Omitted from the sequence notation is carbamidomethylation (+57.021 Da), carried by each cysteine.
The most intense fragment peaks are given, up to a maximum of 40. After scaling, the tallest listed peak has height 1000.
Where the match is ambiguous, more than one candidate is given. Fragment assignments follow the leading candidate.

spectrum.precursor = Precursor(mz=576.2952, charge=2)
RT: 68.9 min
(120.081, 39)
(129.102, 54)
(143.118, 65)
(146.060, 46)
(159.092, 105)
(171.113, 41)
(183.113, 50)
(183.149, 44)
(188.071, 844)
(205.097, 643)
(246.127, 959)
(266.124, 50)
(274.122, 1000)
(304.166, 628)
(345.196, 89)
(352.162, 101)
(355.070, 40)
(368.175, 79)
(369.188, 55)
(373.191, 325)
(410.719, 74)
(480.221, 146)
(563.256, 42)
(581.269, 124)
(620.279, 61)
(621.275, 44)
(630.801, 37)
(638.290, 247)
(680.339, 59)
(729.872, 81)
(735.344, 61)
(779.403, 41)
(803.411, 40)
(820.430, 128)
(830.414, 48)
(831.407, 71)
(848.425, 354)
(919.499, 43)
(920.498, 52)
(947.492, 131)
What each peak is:
m/z 205.097: y1 +W
m/z 304.166: y2 +V
m/z 352.162: b3 +VDH
m/z 480.221: b4 +Q
m/z 581.269: b5 +T
m/z 638.290: b6 +G
m/z 735.344: b7 +P
m/z 368.175: b7^2
m/z 848.425: b8 +I
m/z 947.492: b9 +V
m/z 563.256: b5-18
m/z 620.279: b6-18
m/z 830.414: b8-18
m/z 831.407: b8-17
m/z 820.430: a8
m/z 919.499: a9
m/z 266.124: internal HQ
m/z 159.092: immonium W
ID: VDHQTGPIVW
P(correct): 0.99
Chemical formula: C53H78N14O15; Precursor error: -1.1 ppm; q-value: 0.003; Protein match: Glucose-6-phosphate isomerase (GPI, P06744); Location: 371-380; Observed mass: 1150.576 Da

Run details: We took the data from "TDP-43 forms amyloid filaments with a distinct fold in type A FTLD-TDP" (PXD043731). Species of origin: Homo sapiens. Digestion enzyme: chymotrypsin. Measured on Orbitrap Eclipse (HCD).